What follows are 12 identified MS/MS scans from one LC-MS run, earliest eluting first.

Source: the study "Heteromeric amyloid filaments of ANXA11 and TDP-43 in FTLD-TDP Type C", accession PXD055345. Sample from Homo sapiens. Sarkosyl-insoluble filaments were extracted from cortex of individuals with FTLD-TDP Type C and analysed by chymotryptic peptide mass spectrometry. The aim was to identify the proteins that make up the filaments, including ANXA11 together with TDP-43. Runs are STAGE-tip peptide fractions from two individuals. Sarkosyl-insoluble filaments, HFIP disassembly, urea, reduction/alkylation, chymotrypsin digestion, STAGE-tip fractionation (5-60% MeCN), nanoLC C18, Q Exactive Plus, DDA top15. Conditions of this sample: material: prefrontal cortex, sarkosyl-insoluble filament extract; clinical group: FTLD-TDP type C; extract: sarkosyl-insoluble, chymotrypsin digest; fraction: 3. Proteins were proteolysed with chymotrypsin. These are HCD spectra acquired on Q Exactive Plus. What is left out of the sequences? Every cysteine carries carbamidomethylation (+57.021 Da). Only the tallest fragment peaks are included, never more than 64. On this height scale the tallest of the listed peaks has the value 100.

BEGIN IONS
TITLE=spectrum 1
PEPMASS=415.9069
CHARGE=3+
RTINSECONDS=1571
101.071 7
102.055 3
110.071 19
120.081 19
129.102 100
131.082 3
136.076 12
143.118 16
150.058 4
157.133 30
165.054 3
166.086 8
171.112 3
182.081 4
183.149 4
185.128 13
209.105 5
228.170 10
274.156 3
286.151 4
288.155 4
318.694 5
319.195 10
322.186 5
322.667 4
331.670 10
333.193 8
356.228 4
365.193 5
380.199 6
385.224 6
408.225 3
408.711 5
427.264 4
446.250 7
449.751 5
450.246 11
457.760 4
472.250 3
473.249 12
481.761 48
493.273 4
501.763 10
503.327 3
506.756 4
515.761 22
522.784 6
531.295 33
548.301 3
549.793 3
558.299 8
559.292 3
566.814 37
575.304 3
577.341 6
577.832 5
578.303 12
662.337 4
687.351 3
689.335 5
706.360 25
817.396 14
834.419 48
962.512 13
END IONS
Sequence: LAVKQQQQRF, 99%
Mods: none
Theoretical neutral mass: 1244.6990 Da
Source protein: Exocyst complex component 1 (EXOC1, Q9NV70)
Taxon: Homo sapiens
Annotation: [(101.071, "imm Q"), (120.081, "imm F"), (143.118, "AV-CO internal"), (157.133, "a2"), (166.086, "y1"), (171.112, "AV internal"), (185.128, "b2"), (228.170, "VK internal"), (322.186, "y2"), (356.228, "VKQ internal"), (427.264, "AVKQ internal"), (450.246, "y3"), (473.249, "y7-NH3++"), (481.761, "y7++"), (522.784, "y8-NH3++"), (531.295, "y8++"), (558.299, "y9-NH3++"), (566.814, "y9++"), (578.303, "y4"), (689.335, "y5-NH3"), (706.360, "y5"), (817.396, "y6-NH3"), (834.419, "y6"), (962.512, "y7")]

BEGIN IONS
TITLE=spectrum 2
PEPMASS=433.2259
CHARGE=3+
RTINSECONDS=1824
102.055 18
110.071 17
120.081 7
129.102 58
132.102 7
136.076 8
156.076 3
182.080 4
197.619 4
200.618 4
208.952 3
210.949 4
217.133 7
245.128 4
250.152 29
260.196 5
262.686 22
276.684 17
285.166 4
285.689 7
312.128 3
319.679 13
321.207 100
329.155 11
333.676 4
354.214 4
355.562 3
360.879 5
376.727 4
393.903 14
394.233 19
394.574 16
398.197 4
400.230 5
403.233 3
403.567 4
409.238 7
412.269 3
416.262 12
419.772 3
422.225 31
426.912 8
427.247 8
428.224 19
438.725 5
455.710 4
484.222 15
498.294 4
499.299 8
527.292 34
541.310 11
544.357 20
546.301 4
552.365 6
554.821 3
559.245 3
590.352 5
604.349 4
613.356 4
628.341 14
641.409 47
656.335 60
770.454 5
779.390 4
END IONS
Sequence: RQHPFEDGAKL, 99%
Mods: none
Theoretical neutral mass: 1296.6575 Da
Source protein: Cyclin-G-associated kinase (GAK, O14976)
Taxon: Homo sapiens
Annotation: [(102.055, "imm E"), (110.071, "imm H"), (120.081, "imm F"), (132.102, "y1"), (260.196, "y2"), (285.166, "b2"), (333.676, "b5++"), (394.233, "a3"), (398.197, "b6++"), (422.225, "b3"), (438.725, "y8++"), (455.710, "b7++"), (484.222, "b8++"), (779.390, "y7")]
Another precursor seems to contribute: AERLGEAKPRGL [z=3] - b5 527.292, y6 641.409, b6 656.335, y7 770.454

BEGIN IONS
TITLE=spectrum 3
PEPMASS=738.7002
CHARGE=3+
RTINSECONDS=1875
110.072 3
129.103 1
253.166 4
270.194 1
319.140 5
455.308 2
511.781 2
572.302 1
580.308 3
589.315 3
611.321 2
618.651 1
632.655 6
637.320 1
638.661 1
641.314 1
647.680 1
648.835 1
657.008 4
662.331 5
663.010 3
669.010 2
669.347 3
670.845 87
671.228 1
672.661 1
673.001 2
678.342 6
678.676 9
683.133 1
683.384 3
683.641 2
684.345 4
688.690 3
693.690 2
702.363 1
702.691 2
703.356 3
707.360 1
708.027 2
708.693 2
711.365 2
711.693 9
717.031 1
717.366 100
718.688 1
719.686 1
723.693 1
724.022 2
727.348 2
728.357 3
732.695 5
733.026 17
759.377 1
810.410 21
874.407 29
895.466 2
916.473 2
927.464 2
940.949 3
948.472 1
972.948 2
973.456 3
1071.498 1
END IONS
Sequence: IRVNM(+15.99)EDLREQTHTRHY, 90%
Mods: oxidation on M5
Theoretical neutral mass: 2213.0760 Da
Annotation: [(110.072, "imm H"), (253.166, "b2-NH3"), (270.194, "b2"), (319.140, "y2"), (572.302, "b9++"), (662.331, "y10-NH3++"), (670.845, "y10++"), (717.366, "p-CH4SO+++"), (728.357, "y11++"), (732.695, "p-H2O+++"), (733.026, "p-NH3+++"), (759.377, "b6"), (810.410, "b7-CH4SO"), (874.407, "b7"), (940.949, "y15-CH4SO++"), (948.472, "b15++"), (972.948, "y15++"), (973.456, "y15++ isotope"), (1071.498, "y8")]

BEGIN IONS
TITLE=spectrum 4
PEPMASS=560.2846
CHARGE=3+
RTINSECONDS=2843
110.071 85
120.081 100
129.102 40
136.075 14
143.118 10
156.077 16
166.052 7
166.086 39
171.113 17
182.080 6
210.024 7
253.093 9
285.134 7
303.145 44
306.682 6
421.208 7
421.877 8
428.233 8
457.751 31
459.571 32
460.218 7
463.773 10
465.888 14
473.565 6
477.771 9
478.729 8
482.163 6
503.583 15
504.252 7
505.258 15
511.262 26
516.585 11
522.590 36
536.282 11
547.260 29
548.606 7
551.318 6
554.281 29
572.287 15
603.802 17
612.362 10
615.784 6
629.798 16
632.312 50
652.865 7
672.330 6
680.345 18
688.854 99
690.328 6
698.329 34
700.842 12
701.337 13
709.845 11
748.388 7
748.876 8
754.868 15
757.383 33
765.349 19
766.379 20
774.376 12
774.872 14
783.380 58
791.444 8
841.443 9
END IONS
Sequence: LGLHDNDRRLADHF, 99%
Mods: none
Theoretical neutral mass: 1677.8336 Da
Annotation: [(110.071, "imm H"), (120.081, "imm F"), (143.118, "a2"), (166.086, "y1"), (171.113, "b2"), (253.093, "HD internal"), (285.134, "y2-H2O"), (303.145, "y2"), (428.233, "DRR internal"), (457.751, "y7++"), (465.888, "y11+++"), (482.163, "HDND internal"), (503.583, "y12+++"), (522.590, "y13+++"), (536.282, "b5"), (554.281, "p-H2O+++"), (572.287, "y9++"), (629.798, "y10++"), (632.312, "b6-H2O"), (680.345, "b12-NH3++"), (688.854, "b12++"), (698.329, "y11++"), (748.876, "b13-NH3++"), (754.868, "y12++"), (757.383, "b13++"), (765.349, "b7"), (774.376, "y13-H2O++"), (774.872, "y13-NH3++"), (783.380, "y13++")]

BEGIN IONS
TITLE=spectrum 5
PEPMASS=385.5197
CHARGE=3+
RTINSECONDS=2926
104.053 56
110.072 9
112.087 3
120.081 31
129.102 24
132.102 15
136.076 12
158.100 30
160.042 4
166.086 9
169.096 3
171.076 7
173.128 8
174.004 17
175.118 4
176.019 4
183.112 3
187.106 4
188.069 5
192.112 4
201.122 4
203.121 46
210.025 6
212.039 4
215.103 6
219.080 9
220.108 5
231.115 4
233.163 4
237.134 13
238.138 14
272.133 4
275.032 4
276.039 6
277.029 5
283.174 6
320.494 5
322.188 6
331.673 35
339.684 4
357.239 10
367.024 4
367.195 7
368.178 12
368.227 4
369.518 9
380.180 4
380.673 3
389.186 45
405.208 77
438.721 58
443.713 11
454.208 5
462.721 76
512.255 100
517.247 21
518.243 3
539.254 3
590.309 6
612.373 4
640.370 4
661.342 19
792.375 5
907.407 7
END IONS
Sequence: MVDMARERF, 99%
Mods: none
Theoretical neutral mass: 1153.5372 Da
Source protein: Uncharacterized aarF domain-containing protein kinase 5 (ADCK5, Q3MIX3)
Taxon: Homo sapiens
Annotation: [(104.053, "imm M"), (112.087, "imm R-NH3"), (120.081, "imm F"), (166.086, "y1"), (187.106, "VD-CO internal"), (203.121, "a2"), (215.103, "VD internal"), (231.115, "b2"), (322.188, "y2"), (339.684, "y5++"), (405.208, "y6++"), (454.208, "y7-NH3++"), (462.721, "y7++"), (512.255, "y8++"), (590.309, "y4-NH3"), (661.342, "y5-NH3"), (792.375, "y6-NH3"), (907.407, "y7-NH3")]

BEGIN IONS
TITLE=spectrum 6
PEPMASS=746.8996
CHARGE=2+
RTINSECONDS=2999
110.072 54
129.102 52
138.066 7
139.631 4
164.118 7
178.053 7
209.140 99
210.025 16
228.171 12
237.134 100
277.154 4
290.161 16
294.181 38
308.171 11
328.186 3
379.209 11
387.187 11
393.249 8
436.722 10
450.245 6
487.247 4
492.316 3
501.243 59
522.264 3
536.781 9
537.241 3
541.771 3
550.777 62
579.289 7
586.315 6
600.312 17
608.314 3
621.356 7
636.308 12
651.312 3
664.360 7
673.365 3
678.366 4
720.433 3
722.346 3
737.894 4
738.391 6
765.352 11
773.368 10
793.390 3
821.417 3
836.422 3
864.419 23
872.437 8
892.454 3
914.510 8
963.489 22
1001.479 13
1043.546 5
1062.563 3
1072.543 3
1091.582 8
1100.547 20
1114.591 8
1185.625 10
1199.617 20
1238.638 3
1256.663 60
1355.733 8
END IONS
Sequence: HVAAAEGHVEVVKF, 99%
Mods: none
Theoretical neutral mass: 1491.7834 Da
Source protein: Glutaminase kidney isoform, mitochondrial (GLS, O94925)
Taxon: Homo sapiens
Annotation: [(110.072, "imm H"), (209.140, "a2"), (228.171, "VK internal"), (237.134, "b2"), (277.154, "y2-NH3"), (290.161, "b3-H2O"), (294.181, "y2"), (308.171, "b3"), (328.186, "VEV internal"), (379.209, "b4"), (387.187, "b8++"), (393.249, "y3"), (436.722, "b9++"), (450.245, "b5"), (492.316, "y4"), (501.243, "b10++"), (541.771, "b11-H2O++"), (550.777, "b11++"), (579.289, "b6"), (600.312, "b12++"), (608.314, "a7"), (621.356, "y5"), (636.308, "b7"), (664.360, "b13++"), (678.366, "y13++"), (720.433, "y6"), (737.894, "p-H2O++"), (738.391, "p-NH3++"), (773.368, "b8"), (872.437, "b9"), (914.510, "y8"), (1001.479, "b10"), (1043.546, "y9"), (1100.547, "b11"), (1114.591, "y10"), (1185.625, "y11"), (1199.617, "b12"), (1256.663, "y12"), (1355.733, "y13")]

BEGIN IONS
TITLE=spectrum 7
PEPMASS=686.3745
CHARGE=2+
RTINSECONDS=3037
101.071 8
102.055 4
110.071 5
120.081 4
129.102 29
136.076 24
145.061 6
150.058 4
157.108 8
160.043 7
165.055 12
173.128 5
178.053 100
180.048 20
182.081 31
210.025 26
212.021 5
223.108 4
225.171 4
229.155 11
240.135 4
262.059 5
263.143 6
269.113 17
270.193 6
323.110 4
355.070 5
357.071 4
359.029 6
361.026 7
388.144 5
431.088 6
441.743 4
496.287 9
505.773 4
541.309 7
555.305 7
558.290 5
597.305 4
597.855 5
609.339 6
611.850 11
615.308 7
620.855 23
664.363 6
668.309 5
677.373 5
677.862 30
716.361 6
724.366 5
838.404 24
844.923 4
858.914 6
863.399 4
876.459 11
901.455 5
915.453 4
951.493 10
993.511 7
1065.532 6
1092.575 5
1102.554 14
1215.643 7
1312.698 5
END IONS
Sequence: RLPETREQVLM, 99%
Mods: none
Theoretical neutral mass: 1370.7340 Da
Source protein: Synaptic vesicle glycoprotein 2B (SV2B, Q7L1I2)
Taxon: Homo sapiens
Annotation: [(101.071, "imm Q"), (102.055, "imm E"), (150.058, "y1"), (263.143, "y2"), (270.193, "b2"), (441.743, "b7++"), (496.287, "b4"), (505.773, "b8++"), (555.305, "b9++"), (611.850, "b10++"), (677.373, "p-H2O++"), (677.862, "p-NH3++"), (876.459, "y7"), (993.511, "b8-NH3"), (1092.575, "b9-NH3"), (1102.554, "y9"), (1215.643, "y10")]
Another precursor seems to contribute: SGNEKVTM(+15.99)QNLNDRLASY [z=3] - b2 145.061, y1 182.081, y2 269.113, b4 388.144, y5 609.339, b6 615.308, b7 716.361, y6 724.366, y7 838.404, b8 863.399, y8 951.493, y9 1065.532

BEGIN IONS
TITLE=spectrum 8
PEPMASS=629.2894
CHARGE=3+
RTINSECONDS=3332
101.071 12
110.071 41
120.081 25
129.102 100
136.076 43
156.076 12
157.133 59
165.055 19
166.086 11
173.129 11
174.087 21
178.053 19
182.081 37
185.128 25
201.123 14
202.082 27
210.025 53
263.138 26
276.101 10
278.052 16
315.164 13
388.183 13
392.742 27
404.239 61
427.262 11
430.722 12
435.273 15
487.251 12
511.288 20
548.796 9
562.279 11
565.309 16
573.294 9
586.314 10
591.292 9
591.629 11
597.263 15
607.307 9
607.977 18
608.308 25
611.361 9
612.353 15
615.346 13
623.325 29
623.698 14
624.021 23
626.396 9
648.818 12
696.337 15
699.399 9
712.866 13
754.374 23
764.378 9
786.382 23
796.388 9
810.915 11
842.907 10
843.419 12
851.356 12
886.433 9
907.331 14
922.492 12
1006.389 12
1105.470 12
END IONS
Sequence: ALTSDGHVVVADSGNHCF, 90%
Mods: only the fixed ones
Theoretical neutral mass: 1884.8425 Da
Source protein: Tripartite motif-containing protein 2 (TRIM2, Q9C040)
Taxon: Homo sapiens
Annotation: [(110.071, "imm H"), (120.081, "imm F"), (157.133, "a2"), (166.086, "y1"), (185.128, "b2"), (851.356, "y16++"), (907.331, "y8"), (1006.389, "y9"), (1105.470, "y10")]

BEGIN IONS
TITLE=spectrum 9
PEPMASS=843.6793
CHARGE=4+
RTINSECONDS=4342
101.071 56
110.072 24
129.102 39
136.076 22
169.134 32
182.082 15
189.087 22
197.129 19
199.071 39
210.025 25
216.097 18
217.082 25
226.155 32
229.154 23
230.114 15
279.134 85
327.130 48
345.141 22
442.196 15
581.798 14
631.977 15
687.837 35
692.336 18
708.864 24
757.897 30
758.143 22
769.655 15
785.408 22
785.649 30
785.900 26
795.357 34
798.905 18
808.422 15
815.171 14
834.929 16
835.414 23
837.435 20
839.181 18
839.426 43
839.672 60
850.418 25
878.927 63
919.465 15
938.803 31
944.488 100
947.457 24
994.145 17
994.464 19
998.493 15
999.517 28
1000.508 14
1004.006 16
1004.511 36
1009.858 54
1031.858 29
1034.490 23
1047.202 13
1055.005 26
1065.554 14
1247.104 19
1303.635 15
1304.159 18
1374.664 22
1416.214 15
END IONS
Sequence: DTQPVPKLGEVVNTHGPVEPDKDNIRQEPY, 99%
Mods: none
Theoretical neutral mass: 3370.6793 Da
Source protein: Glycylpeptide N-tetradecanoyltransferase 1 (NMT1, P30419)
Taxon: Homo sapiens
Annotation: [(101.071, "imm Q"), (110.072, "imm H"), (136.076, "imm Y"), (169.134, "PV-CO internal"), (182.082, "y1"), (189.087, "a2"), (197.129, "PV internal"), (199.071, "b2-H2O"), (216.097, "NT internal"), (217.082, "b2"), (226.155, "PK internal"), (230.114, "TQ internal"), (279.134, "y2"), (327.130, "b3-H2O"), (345.141, "b3"), (442.196, "b4"), (581.798, "y9++"), (631.977, "y16+++"), (687.837, "y11++"), (692.336, "y5"), (808.422, "b15++"), (839.181, "p-H2O++++"), (839.426, "p-NH3++++"), (839.672, "p-NH3++++ isotope"), (850.418, "y14++"), (878.927, "y15++"), (919.465, "y7"), (944.488, "y25+++"), (947.457, "y16++"), (999.517, "b19++"), (1009.858, "y27+++"), (1031.858, "b28+++"), (1034.490, "y8"), (1055.005, "y18++"), (1065.554, "b10"), (1247.104, "y22++"), (1303.635, "y23++"), (1374.664, "y11"), (1416.214, "y25++")]

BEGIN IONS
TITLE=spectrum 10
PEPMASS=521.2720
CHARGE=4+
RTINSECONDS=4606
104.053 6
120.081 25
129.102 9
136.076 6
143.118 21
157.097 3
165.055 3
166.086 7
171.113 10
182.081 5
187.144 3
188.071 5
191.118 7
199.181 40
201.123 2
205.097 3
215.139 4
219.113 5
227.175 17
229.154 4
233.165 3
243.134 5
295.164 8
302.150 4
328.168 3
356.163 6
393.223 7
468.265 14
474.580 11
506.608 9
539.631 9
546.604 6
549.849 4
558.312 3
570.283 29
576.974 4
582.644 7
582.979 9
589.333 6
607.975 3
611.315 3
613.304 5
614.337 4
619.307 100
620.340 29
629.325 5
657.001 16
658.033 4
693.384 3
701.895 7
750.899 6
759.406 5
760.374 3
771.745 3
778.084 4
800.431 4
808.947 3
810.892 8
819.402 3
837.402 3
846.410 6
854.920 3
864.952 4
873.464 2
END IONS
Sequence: IIFATDEDARRAISRSGGF, 90%
Mods: none
Theoretical neutral mass: 2081.0654 Da
Source protein: RNA-binding protein 12B (RBM12B, Q8IXT5)
Taxon: Homo sapiens
Annotation: [(120.081, "imm F"), (166.086, "y1"), (191.118, "FA-CO internal"), (199.181, "a2"), (201.123, "IS internal"), (205.097, "y2-H2O"), (219.113, "FA internal"), (227.175, "b2"), (393.223, "y11+++"), (474.580, "y13+++"), (546.604, "y15+++"), (570.283, "y16+++"), (589.333, "y11++"), (619.307, "y17+++"), (657.001, "y18+++"), (810.892, "y15-NH3++"), (819.402, "y15++"), (846.410, "y16-NH3++"), (854.920, "y16++")]

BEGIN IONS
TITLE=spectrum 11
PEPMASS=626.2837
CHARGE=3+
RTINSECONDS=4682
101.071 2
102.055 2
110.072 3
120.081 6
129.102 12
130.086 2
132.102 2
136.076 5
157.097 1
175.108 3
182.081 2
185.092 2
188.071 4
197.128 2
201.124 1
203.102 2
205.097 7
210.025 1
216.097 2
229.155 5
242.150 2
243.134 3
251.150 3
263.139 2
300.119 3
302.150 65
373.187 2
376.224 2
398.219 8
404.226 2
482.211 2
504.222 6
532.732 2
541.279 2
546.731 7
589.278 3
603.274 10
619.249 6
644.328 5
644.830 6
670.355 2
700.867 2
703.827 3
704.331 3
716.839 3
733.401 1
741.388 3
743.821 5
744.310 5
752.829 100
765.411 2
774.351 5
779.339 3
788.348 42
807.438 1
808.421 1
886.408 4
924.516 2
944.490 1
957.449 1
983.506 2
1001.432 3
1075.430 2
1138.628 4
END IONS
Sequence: RTMDDMGREIPSDAPW, 99%
Mods: none
Theoretical neutral mass: 1875.8244 Da
Source protein: Amine oxidase [flavin-containing] B (MAOB, P27338)
Taxon: Homo sapiens
Annotation: [(102.055, "imm E"), (157.097, "PS-CO internal"), (185.092, "PS internal"), (205.097, "y1"), (243.134, "EI internal"), (300.119, "PSD internal"), (302.150, "y2"), (373.187, "y3"), (482.211, "b8++"), (504.222, "b4"), (546.731, "b9++"), (603.274, "b10++"), (619.249, "b5"), (743.821, "b13-H2O++"), (744.310, "b13-NH3++"), (752.829, "b13++"), (779.339, "b14-H2O++"), (788.348, "b14++"), (1075.430, "b9-NH3")]

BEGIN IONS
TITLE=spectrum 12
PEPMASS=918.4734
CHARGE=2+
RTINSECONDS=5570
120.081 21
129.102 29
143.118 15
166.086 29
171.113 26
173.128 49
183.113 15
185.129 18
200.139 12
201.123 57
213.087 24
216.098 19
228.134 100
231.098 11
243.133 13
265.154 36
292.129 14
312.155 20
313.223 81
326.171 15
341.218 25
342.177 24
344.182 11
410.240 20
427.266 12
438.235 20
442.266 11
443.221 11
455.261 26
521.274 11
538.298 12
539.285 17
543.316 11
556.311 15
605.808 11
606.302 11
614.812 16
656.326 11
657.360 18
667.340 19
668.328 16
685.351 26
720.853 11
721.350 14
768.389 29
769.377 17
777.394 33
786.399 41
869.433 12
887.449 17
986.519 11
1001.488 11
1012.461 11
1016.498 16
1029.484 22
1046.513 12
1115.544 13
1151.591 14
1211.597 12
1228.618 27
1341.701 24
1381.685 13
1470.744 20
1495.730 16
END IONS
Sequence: IGGLNTETNEKALETVF, 99%
Mods: none
Theoretical neutral mass: 1834.9313 Da
Source protein: RNA binding motif protein, X-linked-like-1 (RBMXL1, Q96E39)
Taxon: Homo sapiens
Annotation: [(120.081, "imm F"), (143.118, "a2"), (166.086, "y1"), (171.113, "b2"), (173.128, "TV-CO internal"), (183.113, "TV-H2O internal"), (185.129, "AL internal"), (200.139, "a3"), (201.123, "TV internal"), (213.087, "TE-H2O internal"), (216.098, "NT internal"), (228.134, "b3"), (231.098, "TE internal"), (243.133, "LE internal"), (265.154, "y2"), (313.223, "a4"), (326.171, "LET-H2O internal"), (341.218, "b4"), (342.177, "GGLN internal"), (344.182, "LET internal"), (427.266, "a5"), (438.235, "b5-NH3"), (442.266, "EKAL internal"), (443.221, "NEKA internal"), (455.261, "b5"), (538.298, "b6-H2O"), (539.285, "b6-NH3"), (556.311, "b6"), (605.808, "b12-H2O++"), (606.302, "b12-NH3++"), (614.812, "b12++"), (657.360, "a7"), (667.340, "b7-H2O"), (668.328, "b7-NH3"), (685.351, "b7"), (768.389, "b8-H2O"), (769.377, "b8-NH3"), (777.394, "b15-H2O++"), (786.399, "b8"), (1001.488, "a10"), (1012.461, "b10-NH3"), (1029.484, "b10"), (1151.591, "y10"), (1211.597, "b12-NH3"), (1228.618, "b12"), (1341.701, "b13"), (1381.685, "y12"), (1470.744, "b14"), (1495.730, "y13")]